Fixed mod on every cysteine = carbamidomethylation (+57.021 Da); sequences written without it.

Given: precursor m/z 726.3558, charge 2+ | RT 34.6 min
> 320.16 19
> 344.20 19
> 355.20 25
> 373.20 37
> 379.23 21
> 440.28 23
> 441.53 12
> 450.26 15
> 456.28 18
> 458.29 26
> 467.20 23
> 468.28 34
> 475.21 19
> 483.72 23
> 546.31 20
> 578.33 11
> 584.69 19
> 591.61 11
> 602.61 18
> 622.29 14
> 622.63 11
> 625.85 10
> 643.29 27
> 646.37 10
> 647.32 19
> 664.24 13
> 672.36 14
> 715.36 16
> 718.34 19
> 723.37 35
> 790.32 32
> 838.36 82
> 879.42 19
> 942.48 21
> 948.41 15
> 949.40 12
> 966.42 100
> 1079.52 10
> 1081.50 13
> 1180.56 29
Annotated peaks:
b4-H2O	355.20
b4	373.20
internal-ITIQ	456.28
b5-H2O	468.28
y9-NH3++	475.21
y9++	483.72
y6	622.29
y12++	647.32
y8	838.36
y9-H2O	948.41
y9-NH3	949.40
y9	966.42
y10	1079.52
y11	1180.56
Candidates:
- GTITIQDTGVGM(+15.99)SR: 90%
Elemental formula: C58H102N18O23S | Calculated mass: 1450.7086 Da | Error: -7.9 ppm | Matched intensity: 48% | Bond coverage: 6 of 13 | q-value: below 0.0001 | Protein match: Heat shock protein 75 kDa, mitochondrial (TRAP1, Q2TBI4) | Protein's organism: Bos taurus | Residues whose order the peaks leave open: G1-T2, D7-T8, G9-R14

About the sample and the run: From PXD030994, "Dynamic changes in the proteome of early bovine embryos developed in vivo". The sample was obtained from Bos taurus. Experimental condition: strain: Holstein (donor dams); material: pooled embryos; setting: developed in vivo; time: 8-12 cell stage. The digest was prepared with trypsin. Measured on timsTOF Pro.